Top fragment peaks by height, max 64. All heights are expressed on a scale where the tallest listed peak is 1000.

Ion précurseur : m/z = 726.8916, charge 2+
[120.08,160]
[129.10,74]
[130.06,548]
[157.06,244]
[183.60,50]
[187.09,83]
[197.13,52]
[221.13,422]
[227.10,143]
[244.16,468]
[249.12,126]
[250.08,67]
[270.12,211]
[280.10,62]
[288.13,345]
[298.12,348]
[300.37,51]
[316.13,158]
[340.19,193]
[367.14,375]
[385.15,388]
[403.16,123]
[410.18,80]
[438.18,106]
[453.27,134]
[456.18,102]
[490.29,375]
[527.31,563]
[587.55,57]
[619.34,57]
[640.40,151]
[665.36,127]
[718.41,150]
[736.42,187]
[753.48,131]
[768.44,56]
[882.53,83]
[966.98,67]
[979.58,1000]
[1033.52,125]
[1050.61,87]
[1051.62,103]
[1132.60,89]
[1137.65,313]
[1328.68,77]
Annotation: 244.16 y(2) +PK | 527.31 y(5) +PSV | 640.40 y(6) +L | 753.48 y(7) +L | 882.53 y(8) +E | 979.58 y(9) +P | 490.29 y(9)^2 | 1050.61 y(10) +A | 1137.65 y(11) +S | 316.13 b(2) +EW | 403.16 b(3) +S | 129.10 y(1)-18 | 298.12 b(2)-18 | 385.15 b(3)-18 | 456.18 b(4)-18 | 288.13 a(2) | 197.13 int VP | 227.10 int PE | 340.19 int PEL | 453.27 int PELL | 1051.62 y(10) isotope
Peptide candidates:
- EWSAPELLPSVPK | very high, 99%
Mods: none | Chemical formula: C68H105N15O20 | Error: +1.8 ppm | Explained intensity: 60% | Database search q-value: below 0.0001 | Measured neutral mass: 1451.769 Da | Order not fixed by the main ion series: E1-W2, P9-V11, P12-K13

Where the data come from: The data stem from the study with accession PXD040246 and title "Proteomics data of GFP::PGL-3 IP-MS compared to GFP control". Sample source (organism): Caenorhabditis elegans. Sample details: material: embryos; treatment: heat stress (26 °C); extract: GFP-Trap immunoprecipitation. Peptides were produced with trypsin as the protease. Tandem mass spectra were obtained on Orbitrap Exploris 480 by means of HCD fragmentation.